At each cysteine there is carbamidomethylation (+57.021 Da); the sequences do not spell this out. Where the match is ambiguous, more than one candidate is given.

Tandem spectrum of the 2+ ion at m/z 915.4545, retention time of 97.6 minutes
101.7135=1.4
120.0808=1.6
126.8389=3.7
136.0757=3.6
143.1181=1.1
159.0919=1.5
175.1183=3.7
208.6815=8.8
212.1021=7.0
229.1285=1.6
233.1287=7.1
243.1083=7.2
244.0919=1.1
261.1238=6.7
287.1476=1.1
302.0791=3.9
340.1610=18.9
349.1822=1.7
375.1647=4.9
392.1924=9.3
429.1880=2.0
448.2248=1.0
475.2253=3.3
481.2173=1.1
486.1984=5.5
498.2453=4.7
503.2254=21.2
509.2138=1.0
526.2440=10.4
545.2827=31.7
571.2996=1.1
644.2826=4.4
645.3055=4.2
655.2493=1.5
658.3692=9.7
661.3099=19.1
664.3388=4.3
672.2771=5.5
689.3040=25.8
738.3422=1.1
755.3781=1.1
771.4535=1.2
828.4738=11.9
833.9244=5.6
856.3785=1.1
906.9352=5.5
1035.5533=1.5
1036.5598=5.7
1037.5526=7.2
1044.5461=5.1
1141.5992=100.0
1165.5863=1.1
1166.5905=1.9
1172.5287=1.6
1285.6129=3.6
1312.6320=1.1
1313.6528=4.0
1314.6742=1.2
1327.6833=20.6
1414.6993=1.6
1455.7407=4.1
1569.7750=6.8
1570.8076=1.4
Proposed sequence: YPNQWPSEGILPSWR (prob. 99%)
Calculated monoisotopic mass: 1828.8897 Da; Error: +2.6 ppm; Explained intensity: 81%; Bond coverage: 12 of 14
Fragment assignments: 175.1183 y1, 448.2248 y3, 545.2827 y4, 658.3692 y5, 771.4535 y6, 828.4738 y7, 1044.5461 y9, 1141.5992 y10, 571.2996 y10 2+, 1327.6833 y11, 664.3388 y11 2+, 1455.7407 y12, 1569.7750 y13, 833.9244 y14 2+, 261.1238 b2, 375.1647 b3, 503.2254 b4, 689.3040 b5, 1172.5287 b10, 1285.6129 b11, 243.1083 b2-H2O, 486.1984 b4-NH3, 672.2771 b5-NH3, 856.3785 b7-NH3, 233.1287 a2, 661.3099 a5, 906.9352 parent-NH3 2+, 212.1021 internal-PN, 340.1610 internal-PNQ, 429.1880 internal-NQW, 526.2440 internal-PNQW, 136.0757 imm(Y), 159.0919 imm(W)

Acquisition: This one is from Arabidopsis thaliana. The digestion used trypsin. Mass spectrometer: Q Exactive HF. Fragmentation method: HCD.